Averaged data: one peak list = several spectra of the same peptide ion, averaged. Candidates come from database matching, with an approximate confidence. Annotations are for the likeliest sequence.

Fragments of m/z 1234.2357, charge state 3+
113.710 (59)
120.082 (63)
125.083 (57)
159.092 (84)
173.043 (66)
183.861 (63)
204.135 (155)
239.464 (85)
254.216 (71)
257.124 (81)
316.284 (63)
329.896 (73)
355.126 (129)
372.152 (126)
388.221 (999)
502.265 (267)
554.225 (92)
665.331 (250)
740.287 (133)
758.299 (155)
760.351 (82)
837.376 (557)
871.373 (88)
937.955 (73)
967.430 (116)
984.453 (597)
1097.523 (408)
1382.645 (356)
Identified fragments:
204.135 → y2 +GK
388.221 → y4 +PS
502.265 → y5 +N
665.331 → y6 +Y
837.376 → y8 +GD
1097.523 → y10 +LF
1382.645 → y13 +ADV
758.299 → b7
871.373 → b8 +I
984.453 → b9 +L
355.126 → b3-H2O
554.225 → b5-H2O
740.287 → b7-H2O
967.430 → b9-NH3
257.124 → int QQ
372.152 → int DQQ
120.082 → immonium F
159.092 → immonium W
Suggested sequence: EDQQADAILETWFAGTEGGN[Deamidated]AIADVLFGDYNPSGK (0.90)
Modified residues: deamidation on N20
Chemical formula: C163H238N40O59
Calculated mass: 3699.6853 Da
Matched intensity: 87%
Bonds covered: 10 of 34
Protein: Periplasmic beta-glucosidase (bglX, P33363)
Location: 560-594
Order taken from the database: E1-A7, E10-I22, A23-V25, L26-F27, G28-D29, P32-S33, G34-K35

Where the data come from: The sample analysed here came from Escherichia coli. Ions fragmented via HCD.